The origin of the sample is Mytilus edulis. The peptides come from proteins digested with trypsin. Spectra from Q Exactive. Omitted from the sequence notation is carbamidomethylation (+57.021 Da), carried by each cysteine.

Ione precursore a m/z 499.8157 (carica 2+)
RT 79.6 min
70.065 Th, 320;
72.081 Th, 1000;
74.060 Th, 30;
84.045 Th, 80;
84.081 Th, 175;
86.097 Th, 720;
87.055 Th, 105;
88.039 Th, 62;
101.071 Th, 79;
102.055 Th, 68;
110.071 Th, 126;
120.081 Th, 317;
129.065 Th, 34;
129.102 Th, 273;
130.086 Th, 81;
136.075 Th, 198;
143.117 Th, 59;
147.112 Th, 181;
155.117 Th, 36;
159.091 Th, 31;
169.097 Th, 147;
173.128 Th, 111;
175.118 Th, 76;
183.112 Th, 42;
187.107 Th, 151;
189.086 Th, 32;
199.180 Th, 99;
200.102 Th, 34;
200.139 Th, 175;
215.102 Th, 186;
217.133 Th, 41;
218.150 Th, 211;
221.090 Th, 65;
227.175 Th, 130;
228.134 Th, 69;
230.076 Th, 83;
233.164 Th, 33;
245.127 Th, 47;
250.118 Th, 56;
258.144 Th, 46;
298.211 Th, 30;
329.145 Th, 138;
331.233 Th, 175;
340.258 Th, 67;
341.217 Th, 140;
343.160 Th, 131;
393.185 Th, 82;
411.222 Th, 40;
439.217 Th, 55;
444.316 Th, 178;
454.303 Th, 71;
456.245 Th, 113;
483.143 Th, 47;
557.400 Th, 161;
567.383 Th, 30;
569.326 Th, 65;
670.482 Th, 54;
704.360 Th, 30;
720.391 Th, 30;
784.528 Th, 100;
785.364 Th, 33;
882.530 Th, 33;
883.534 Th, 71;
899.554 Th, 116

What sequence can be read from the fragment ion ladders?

With m/z 499.8157 and charge 2+, the precursor has a neutral mass of 997.617 Da.

y series, read from the C-terminus, starting from water plus a proton (19.018):
y1 147.112: +128.094 = K
y2 218.150: +71.038 = A
y3 331.233: +113.083 = L/I
y4 444.316: +113.083 = L/I
y5 557.400: +113.084 = L/I
y? 899.554: +342.154 = a stretch that the mass alone does not identify
Spacing between the final y ion and MH+: 99.07 = V

The steps fix V[gap 342.154]LLLAK, where a mass stands for residues that they leave open. Each L may be isoleucine.

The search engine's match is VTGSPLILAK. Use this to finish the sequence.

TGSP accounts for the 342.154 gap (calc. 342.154).
The peptide's calculated mass is 997.617 Da.

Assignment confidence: 0.99
Annotation: 147.11 y1, 218.15 y2, 331.23 y3, 444.32 y4, 557.40 y5, 899.55 y9, 258.14 b3, 129.10 y1-H2O, 130.09 y1-NH3, 200.14 y2-H2O, 882.53 y9-NH3, 183.11 b2-H2O, 173.13 a2, 199.18 internal LI-CO, 227.18 internal LI, 298.21 internal ILA, 340.26 internal LIL, 343.16 internal TGSP, 70.07 immonium P, 72.08 immonium V, 74.06 immonium T, 84.08 immonium K-NH3, 86.10 immonium L/I